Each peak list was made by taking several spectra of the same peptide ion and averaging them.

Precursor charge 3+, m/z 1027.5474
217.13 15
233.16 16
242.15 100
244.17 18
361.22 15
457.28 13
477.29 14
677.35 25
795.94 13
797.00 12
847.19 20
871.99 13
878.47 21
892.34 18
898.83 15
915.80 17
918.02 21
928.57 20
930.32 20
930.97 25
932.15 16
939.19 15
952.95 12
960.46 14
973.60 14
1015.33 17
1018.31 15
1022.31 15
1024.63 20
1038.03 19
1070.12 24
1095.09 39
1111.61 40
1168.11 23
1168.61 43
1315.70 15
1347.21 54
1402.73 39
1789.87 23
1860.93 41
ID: GALFPFLFITIAC[Carbamidomethyl]GAVSGFHALISSGTTPK
Conf.: 90%
Close rivals: none found
Modifications: carbamidomethylation on C13
Calculated monoisotopic mass: 3079.6205 Da
Matched intensity: 42%
Protein: Pyruvate/proton symporter BtsT (btsT, P39396)
Position in protein: 325-354
Fragment assignments:
* 244.17 = y(2)
* 677.35 = y(7)
* 1111.61 = y(11)
* 1315.70 = y(13)
* 1402.73 = y(14)
* 1860.93 = y(19)
* 930.97 = y(19)^2
* 1038.03 = y(21)^2
* 1168.11 = y(23)^2
* 242.15 = b(3)
* 1168.61 = y(23)^2+i

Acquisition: Sample origin: Escherichia coli. Ions fragmented via HCD.